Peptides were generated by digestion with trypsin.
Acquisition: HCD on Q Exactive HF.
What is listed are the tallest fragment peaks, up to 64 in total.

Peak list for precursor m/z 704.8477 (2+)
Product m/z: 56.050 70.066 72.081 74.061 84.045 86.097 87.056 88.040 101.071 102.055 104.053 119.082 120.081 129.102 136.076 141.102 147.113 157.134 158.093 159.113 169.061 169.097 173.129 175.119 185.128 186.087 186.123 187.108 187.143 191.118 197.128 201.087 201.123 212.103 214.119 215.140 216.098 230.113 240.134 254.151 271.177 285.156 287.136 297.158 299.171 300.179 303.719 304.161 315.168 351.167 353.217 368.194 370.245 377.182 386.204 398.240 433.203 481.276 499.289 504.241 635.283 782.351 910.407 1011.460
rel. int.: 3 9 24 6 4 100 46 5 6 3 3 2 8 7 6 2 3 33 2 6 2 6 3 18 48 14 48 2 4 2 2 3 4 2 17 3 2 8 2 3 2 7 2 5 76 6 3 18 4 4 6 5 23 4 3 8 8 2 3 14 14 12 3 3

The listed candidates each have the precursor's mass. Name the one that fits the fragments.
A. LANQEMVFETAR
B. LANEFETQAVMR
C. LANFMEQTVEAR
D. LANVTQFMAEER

Candidate D: LANVTQFMAEER.

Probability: 99%
Annotated peaks:
  72.081 immonium V
  74.061 immonium T
  84.045 immonium E-H2O
  86.097 immonium L/I
  87.056 immonium N
  101.071 immonium Q
  102.055 immonium E
  104.053 immonium M
  120.081 immonium F
  157.134 a(2)
  158.093 y(1)-NH3
  173.129 int VT-CO
  175.119 y(1)
  185.128 b(2)
  186.087 int AN
  186.123 int NV-CO
  201.087 int AE
  201.123 int VT
  212.103 int TQ-H2O
  214.119 int NV
  230.113 int TQ
  271.177 a(3)
  285.156 int ANV
  287.136 y(2)-NH3
  297.158 int NVT-H2O
  299.171 b(3)
  304.161 y(2)
  315.168 int NVT
  370.245 a(4)
  377.182 int TQF
  386.204 int ANVT
  398.240 b(4)
  433.203 y(3)
  481.276 b(5)-H2O
  499.289 b(5)
  504.241 y(4)
  635.283 y(5)
  782.351 y(6)
  910.407 y(7)
  1011.460 y(8)